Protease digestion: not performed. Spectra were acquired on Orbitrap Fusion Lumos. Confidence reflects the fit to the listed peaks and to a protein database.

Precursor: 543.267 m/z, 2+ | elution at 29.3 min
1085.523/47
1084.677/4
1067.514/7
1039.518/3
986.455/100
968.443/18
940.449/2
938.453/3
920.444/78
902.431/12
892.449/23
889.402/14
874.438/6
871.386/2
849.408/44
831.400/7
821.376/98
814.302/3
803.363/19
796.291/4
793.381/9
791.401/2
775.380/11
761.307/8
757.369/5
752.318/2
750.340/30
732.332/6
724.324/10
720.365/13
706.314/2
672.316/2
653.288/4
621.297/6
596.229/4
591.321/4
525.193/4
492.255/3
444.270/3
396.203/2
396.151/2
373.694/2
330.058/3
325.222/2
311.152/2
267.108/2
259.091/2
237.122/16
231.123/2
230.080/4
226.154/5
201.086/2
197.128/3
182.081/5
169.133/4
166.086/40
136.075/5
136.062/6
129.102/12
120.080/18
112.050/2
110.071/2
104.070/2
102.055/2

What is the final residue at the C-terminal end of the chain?
Phenylalanine, symbol F.

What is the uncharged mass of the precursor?
In daltons, 1084.519, from (m/z − 1.00728) × 2.

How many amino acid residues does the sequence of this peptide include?
9 residues long.

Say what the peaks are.
ion	m/z
y1 +F	166.086
y2 +A	237.122
y6	761.307
y7 +K	889.402
y8 +P	986.455
b2 +VP	197.128
b3 +K	325.222
b5 +HE	591.321
b6 +E	720.365
b7 +E	849.408
b8 +A	920.444
y7-H2O	871.386
y8-H2O	968.443
b4-H2O	444.270
b7-H2O	831.400
b8-H2O	902.431
a2	169.133
a8	892.449
prec	1085.523
int EA	201.086
int PK	226.154
int EE	259.091
int HE	267.108
int HEE	396.151
int PKHE	492.255
int HEEE	525.193
int PKHEE	621.297
int PKHEEE	750.340
Imm-E	102.055
Imm-H	110.071
Imm-F	120.080

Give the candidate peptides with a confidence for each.
VPKHEEEAF (very high)

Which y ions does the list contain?
y1, y2, y6, y7 and y8.

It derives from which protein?
Small ribosomal subunit protein mS34 (MRPS34, P82930, Homo sapiens), residues 142 to 150.

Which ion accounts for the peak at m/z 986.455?
m/z 986.455 is identified as y8, representing the last 8 residues (PKHEEEAF), charge 1+.

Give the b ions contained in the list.
b2, b3, b5, b6, b7 and b8.